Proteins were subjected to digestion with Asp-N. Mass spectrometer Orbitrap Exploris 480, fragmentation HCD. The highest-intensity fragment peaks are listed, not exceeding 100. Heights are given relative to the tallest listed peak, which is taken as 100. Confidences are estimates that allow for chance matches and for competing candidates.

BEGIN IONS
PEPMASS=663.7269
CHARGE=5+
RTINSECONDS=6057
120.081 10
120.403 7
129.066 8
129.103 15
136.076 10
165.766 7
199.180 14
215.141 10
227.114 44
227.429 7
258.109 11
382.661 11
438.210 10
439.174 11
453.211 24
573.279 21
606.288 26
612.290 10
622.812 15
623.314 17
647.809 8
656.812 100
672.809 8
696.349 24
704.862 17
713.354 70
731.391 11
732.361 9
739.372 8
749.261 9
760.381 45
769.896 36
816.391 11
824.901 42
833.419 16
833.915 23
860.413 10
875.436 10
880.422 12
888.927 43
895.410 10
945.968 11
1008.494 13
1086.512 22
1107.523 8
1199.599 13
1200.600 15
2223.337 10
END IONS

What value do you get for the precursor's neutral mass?
3313.598 Da; that is (m/z − 1.00728) times 5.

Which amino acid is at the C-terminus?
Alanine, written A.

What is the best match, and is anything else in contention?
DWHNTQLLHVFQEQLITGERTSVEPEHA
Reliability: 99%

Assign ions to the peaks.
imm F at 120.081; internal-IT at 215.141; y(2) at 227.114; internal-QE at 258.109; b(6)-H2O++ at 382.661; y(12)+++ at 438.210; b(3) at 439.174; y(4) at 453.211; b(9)++ at 573.279; y(11)++ at 606.288; b(10)++ at 622.812; b(10)++ 13C at 623.314; y(12)-H2O++ at 647.809; y(12)++ at 656.812; b(11)++ at 696.349; y(13)++ at 713.354; b(12)++ at 760.381; y(14)++ at 769.896; b(13)-NH3++ at 816.391; b(13)++ at 824.901; b(14)-NH3++ at 880.422; b(14)++ at 888.927; b(7) at 895.410; b(8) at 1008.494

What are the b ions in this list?
b3, b7, b8, b9, b10, b11, b12, b13 and b14.

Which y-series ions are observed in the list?
y2, y4, y11, y12, y13 and y14.